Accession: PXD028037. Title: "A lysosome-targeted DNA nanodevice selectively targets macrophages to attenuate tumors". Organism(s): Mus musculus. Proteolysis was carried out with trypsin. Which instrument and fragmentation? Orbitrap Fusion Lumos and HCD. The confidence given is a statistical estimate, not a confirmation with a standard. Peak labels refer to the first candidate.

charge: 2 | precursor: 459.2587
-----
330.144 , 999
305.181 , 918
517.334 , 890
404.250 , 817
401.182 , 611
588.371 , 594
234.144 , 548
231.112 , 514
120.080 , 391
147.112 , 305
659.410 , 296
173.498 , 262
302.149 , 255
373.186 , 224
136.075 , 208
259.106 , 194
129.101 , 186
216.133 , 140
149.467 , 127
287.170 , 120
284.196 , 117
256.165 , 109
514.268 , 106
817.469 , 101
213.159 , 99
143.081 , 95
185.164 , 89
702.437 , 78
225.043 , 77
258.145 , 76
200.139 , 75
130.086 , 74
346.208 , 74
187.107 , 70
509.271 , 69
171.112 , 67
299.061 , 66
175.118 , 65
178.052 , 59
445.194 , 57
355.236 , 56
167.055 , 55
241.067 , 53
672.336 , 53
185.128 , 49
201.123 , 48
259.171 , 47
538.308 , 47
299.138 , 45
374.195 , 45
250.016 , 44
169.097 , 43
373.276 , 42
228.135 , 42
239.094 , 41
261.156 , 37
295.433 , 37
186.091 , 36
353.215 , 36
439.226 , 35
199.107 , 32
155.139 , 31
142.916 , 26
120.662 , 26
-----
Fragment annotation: {"147.112": "y1 +K", "234.144": "y2 +S", "305.181": "y3 +A", "404.250": "y4 +V", "517.334": "y5 +L", "259.171": "y5 2+", "588.371": "y6 +A", "659.410": "y7 +A", "259.106": "b2 +(pyro)-QF", "330.144": "b3 +A", "401.182": "b4 +A", "514.268": "b5 +L", "129.101": "y1-H2O", "130.086": "y1-NH3", "216.133": "y2-H2O", "287.170": "y3-H2O", "231.112": "a2", "302.149": "a3", "373.186": "a4", "143.081": "AA internal", "171.112": "VA internal", "185.128": "AL internal", "185.164": "LV-CO internal", "213.159": "LV internal", "256.165": "AAL internal", "258.145": "VAS internal", "284.196": "ALV internal", "355.236": "AALV internal", "120.080": "imm F"}
Sequence: (pyro)-QFAALVASK (0.99)
Calculated mass: 916.5018 Da | Precursor mass error: +1.1 ppm | Backbone bonds with an ion: 7 of 8 | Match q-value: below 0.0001 | Protein match: 26S proteasome non-ATPase regulatory subunit 1 (Psmd1, Q3TXS7) | Protein's organism: Mus musculus | Order not fixed by the main ion series: Q1-F2